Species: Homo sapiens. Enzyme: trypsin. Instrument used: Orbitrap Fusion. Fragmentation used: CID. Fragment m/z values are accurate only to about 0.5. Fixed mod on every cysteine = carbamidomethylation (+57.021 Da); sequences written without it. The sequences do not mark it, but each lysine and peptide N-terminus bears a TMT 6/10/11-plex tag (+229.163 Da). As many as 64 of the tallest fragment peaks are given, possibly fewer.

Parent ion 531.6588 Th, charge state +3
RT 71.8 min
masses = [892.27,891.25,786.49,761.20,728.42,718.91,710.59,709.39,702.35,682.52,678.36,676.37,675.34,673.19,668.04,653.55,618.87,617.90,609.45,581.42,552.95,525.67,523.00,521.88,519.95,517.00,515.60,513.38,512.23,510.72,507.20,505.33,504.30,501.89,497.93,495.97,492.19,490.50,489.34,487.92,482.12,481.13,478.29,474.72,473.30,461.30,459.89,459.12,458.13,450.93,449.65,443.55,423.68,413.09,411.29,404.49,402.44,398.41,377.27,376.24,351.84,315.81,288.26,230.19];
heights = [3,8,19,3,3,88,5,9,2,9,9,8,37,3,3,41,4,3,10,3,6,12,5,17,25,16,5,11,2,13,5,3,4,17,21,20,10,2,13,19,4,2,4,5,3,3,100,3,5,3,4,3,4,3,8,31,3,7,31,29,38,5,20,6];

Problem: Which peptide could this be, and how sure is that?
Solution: KDTDWLK, probability 0.98

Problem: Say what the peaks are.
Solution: 459.89 [b4++], 351.84 [b2++], 675.34 [y3], 376.24 [y1], 786.49 [b3-NH3], 489.34 [y2], 525.67 [prec-H2O+++], 609.45 [b6++], 891.25 [y5], 676.37 [y3 M+1], 552.95 [b5++], 892.27 [y5 M+1], 490.50 [y2 M+1], 702.35 [b2]

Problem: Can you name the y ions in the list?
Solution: y1, y2, y3 and y5.

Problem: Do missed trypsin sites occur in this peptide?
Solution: 1 missed: after K1.